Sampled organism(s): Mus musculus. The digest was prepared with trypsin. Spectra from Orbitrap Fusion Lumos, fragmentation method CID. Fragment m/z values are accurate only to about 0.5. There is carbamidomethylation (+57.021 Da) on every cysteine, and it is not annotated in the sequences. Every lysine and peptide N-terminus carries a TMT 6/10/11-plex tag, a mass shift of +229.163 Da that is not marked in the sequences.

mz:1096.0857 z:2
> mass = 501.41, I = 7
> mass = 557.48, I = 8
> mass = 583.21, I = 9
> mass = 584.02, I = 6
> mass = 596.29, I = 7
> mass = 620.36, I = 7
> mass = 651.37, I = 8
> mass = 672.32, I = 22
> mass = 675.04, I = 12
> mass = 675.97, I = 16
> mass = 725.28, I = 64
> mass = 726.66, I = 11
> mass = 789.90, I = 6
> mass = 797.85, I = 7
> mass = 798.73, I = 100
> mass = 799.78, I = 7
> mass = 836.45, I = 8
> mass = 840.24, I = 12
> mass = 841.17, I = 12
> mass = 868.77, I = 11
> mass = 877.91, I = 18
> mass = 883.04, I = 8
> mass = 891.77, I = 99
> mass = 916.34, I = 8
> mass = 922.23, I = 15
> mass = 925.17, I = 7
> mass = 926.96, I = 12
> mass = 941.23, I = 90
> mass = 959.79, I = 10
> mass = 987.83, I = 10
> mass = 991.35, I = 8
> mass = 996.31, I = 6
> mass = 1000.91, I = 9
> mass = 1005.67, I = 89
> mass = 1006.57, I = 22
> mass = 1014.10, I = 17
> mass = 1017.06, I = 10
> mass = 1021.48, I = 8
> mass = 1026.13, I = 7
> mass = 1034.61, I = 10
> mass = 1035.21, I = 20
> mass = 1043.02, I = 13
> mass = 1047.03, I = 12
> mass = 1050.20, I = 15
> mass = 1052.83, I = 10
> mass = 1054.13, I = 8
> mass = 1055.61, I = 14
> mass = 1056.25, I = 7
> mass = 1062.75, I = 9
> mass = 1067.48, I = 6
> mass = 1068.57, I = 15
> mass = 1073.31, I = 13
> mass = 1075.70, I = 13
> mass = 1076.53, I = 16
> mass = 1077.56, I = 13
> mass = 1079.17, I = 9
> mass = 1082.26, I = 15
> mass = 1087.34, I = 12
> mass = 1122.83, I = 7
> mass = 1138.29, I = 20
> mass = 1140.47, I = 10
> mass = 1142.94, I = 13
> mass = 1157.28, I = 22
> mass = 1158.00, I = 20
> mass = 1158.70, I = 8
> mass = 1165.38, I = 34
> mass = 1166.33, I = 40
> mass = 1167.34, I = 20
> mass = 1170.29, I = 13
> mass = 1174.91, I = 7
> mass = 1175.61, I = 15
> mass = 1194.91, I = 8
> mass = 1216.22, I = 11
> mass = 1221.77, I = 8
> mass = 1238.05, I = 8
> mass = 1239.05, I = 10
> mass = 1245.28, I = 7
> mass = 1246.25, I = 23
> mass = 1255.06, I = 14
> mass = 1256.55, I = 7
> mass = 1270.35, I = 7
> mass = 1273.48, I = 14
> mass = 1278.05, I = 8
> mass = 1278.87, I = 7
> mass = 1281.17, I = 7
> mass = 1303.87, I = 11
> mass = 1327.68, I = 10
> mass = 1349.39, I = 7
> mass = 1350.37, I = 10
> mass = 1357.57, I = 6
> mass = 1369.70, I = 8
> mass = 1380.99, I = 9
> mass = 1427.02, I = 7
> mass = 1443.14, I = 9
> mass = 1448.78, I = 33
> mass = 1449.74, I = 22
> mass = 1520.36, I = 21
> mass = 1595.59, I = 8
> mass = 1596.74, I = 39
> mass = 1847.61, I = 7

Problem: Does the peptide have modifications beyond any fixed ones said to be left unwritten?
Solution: No reportable modification.

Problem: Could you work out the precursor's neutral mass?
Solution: The calculation (m/z − 1.00728) × 2 returns 2190.157 Da.

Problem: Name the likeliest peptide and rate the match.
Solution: DRPIEPLDLAVFWVEY [near certain]

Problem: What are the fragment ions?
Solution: 596.29 y4+; 725.28 b11++ or y5-H2O+; 798.73 b12++; 840.24 b5+; 891.77 b13++; 941.23 b14++; 1005.67 b15++; 1050.20 b7+; 1165.38 b8+; 1349.39 b10+; 1448.78 b11+; 1449.74 b11+ isotope; 1595.59 b12+

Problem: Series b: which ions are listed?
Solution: b5, b7, b8, b10, b11, b12, b13, b14 and b15.

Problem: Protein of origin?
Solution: UDP-glucuronosyltransferase 1A7 (Ugt1a7, Q6ZQM8), residues 447 to 462; the same sequence is also encoded elsewhere (other genes: 9).

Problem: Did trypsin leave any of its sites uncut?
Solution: None.